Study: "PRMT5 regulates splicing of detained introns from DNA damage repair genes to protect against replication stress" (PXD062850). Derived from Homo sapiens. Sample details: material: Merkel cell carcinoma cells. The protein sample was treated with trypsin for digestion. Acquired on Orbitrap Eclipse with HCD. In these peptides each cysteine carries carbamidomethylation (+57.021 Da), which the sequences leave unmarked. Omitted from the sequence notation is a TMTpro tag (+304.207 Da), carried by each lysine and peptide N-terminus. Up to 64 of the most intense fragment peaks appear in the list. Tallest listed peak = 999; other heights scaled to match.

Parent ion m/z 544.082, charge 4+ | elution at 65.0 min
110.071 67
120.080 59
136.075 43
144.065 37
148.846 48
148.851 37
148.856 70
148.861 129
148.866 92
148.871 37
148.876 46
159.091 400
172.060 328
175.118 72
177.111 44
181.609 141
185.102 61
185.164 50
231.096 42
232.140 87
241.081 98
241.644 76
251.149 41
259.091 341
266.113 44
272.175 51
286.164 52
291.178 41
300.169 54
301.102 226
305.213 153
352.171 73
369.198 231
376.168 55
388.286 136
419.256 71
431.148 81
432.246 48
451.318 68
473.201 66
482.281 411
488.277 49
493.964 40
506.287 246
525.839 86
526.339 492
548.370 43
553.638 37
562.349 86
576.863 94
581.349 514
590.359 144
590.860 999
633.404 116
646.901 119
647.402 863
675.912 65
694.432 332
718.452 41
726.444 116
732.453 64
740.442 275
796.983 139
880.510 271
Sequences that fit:
  NSLKELWLVIHGR	high, 99%
Mods: only the fixed ones
Formula: C88[13C]14H167N23[15N]4O24
Backbone bonds with an ion: 11 of 12
Taxon: Homo sapiens
Neutral mass: 2172.299 Da
Stretches of unproven order: L3-K4
Peak annotations:
110.071 67 immonium H
120.080 59 ?
136.075 43 ?
144.065 37 ?
148.846 48 ?
148.851 37 ?
148.856 70 ?
148.861 129 ?
148.866 92 ?
148.871 37 ?
148.876 46 ?
159.091 400 immonium W
172.060 328 ?
175.118 72 y1
177.111 44 ?
181.609 141 ?
185.102 61 y3++
185.164 50 ?
231.096 42 ?
232.140 87 y2
241.081 98 ?
241.644 76 y4++
251.149 41 int IH
259.091 341 ?
266.113 44 ?
272.175 51 int LW-CO
286.164 52 ?
291.178 41 y5++
300.169 54 int LW
301.102 226 ?
305.213 153 whole tag
352.171 73 y3-NH3
369.198 231 y3
376.168 55 ?
388.286 136 ?
419.256 71 b1
431.148 81 ?
432.246 48 y7-NH3++
451.318 68 ?
473.201 66 ?
482.281 411 y4
488.277 49 b2-H2O
493.964 40 ?
506.287 246 b2
525.839 86 ?
526.339 492 b4++
548.370 43 ?
553.638 37 ?
562.349 86 int KE
576.863 94 ?
581.349 514 y5
590.359 144 ?
590.860 999 b5++
633.404 116 ?
646.901 119 ?
647.402 863 b6++
675.912 65 ?
694.432 332 y6
718.452 41 ?
726.444 116 ?
732.453 64 ?
740.442 275 b7++
796.983 139 b8++
880.510 271 y7